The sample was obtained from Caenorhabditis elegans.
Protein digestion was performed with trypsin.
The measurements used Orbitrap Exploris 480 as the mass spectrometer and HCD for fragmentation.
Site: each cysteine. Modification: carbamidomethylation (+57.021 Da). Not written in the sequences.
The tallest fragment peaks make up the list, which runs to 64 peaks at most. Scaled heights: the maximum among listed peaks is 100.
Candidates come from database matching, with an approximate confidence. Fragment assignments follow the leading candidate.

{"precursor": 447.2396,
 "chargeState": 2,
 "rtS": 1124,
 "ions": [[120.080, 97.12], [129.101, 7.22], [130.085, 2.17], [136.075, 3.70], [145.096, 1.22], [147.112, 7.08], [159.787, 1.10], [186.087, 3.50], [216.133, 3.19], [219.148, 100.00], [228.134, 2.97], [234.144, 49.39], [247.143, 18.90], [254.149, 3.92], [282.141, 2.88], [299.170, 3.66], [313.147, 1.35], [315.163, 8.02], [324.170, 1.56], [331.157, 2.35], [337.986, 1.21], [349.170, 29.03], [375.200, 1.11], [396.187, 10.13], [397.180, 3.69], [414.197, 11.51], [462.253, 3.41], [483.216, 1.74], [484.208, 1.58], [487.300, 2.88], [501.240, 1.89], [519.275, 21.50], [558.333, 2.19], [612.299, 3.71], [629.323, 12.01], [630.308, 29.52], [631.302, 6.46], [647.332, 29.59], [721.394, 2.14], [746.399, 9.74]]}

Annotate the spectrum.
y1 = 147.112 | y2 = 234.144 | y3 = 349.170 | y4 = 462.253 | y5 = 519.275 | y6 = 647.332 | y6(2+) = 324.170 | y7 = 746.399 | b2 = 247.143 | b3 = 375.200 | y1-H2O = 129.101 | y1-NH3 = 130.085 | y2-H2O = 216.133 | y3-H2O = 331.157 | y6-H2O = 629.323 | y6-NH3 = 630.308 | y6-H2O(2+) = 315.163 | a2 = 219.148 | int QG = 186.087 | int VQ = 228.134 | int QGI = 299.170 | int QGIN[Deamidated] = 414.197 | Imm-F = 120.080

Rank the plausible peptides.
FVQGIN[Deamidated]SK
Assignment confidence: confident

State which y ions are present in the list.
y1, y2, y3, y4, y5, y6 and y7.